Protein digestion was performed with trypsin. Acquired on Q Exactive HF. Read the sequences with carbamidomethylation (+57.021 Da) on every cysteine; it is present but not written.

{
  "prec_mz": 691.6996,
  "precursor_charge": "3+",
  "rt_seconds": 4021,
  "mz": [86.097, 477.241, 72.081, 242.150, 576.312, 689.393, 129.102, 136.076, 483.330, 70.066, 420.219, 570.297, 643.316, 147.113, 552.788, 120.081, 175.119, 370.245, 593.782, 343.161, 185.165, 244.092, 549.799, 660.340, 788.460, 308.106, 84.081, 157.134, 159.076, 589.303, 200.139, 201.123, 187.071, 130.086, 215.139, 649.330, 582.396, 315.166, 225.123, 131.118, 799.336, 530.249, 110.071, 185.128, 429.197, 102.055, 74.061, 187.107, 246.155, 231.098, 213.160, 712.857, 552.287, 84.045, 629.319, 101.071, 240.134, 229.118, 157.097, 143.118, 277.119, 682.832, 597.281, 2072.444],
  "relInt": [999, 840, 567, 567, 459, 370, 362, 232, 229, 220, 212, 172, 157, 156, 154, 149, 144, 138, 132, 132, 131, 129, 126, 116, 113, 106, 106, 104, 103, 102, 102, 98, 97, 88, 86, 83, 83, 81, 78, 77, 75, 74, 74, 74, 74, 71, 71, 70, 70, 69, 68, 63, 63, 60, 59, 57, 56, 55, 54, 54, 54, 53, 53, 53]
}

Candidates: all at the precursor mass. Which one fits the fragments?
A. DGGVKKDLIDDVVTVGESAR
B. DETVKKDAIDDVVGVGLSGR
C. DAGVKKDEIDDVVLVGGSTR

Candidate C. The b and y ion matches total 2 for A, 1 for B and 11 for C.

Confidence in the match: firm, 99%
Fragment ions:
72.081: imm. V
74.061: imm. T
84.045: imm. E-H2O
84.081: imm. K-NH3
86.097: imm. L/I
102.055: imm. E
129.102: GV-CO internal
157.097: GV internal
159.076: a2+
175.119: y1+
185.165: VL-CO internal
187.071: b2+
201.123: ID-CO internal
213.160: VL internal
229.118: ID internal
244.092: b3+
315.166: a4+
343.161: b4+
420.219: y4+
429.197: DDVV internal
477.241: y5+
576.312: y6+
593.782: b11++
643.316: b12++
689.393: y7+
788.460: y8+